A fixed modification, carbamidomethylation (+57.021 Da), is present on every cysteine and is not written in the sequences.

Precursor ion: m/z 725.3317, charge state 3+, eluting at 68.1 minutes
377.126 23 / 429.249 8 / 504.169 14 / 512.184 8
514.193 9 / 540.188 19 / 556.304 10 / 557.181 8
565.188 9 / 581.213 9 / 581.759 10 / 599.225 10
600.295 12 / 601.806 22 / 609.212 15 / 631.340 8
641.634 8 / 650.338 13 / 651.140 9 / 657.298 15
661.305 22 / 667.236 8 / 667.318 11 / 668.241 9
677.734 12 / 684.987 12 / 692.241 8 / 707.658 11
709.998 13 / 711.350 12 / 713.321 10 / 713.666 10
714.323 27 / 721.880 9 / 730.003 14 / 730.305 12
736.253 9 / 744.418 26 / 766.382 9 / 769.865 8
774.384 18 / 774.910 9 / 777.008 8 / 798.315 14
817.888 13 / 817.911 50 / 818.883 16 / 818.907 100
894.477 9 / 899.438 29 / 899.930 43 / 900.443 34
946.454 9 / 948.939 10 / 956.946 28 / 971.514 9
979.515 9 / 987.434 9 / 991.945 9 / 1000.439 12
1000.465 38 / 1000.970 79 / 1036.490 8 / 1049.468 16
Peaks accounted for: 631.340 = y5; 744.418 = y6; 601.806 = y10²⁺; 774.384 = y13²⁺; 817.911 = y14²⁺; 899.438 = y15²⁺; 956.946 = y16²⁺; 1000.465 = y17²⁺; 377.126 = b4; 540.188 = b5; 1000.439 = b18²⁺; 991.945 = y17-NH3²⁺; 609.212 = b6-H2O; 1000.970 = y17²⁺ M+1
Likeliest peptide: SSSDYSTMLSHSFLEDVIR
Confidence in the match: confident
Runners-up: none found
Monoisotopic mass: 2172.9997 Da
Mass error: -12.2 ppm
Matched intensity: 35%
Backbone bonds with an ion: 9 of 18
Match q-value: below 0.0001

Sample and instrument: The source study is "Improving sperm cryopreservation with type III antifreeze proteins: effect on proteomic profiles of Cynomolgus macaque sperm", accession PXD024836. The peptides come from proteins digested with trypsin. The mass spectrometer used for acquisition was timsTOF Pro.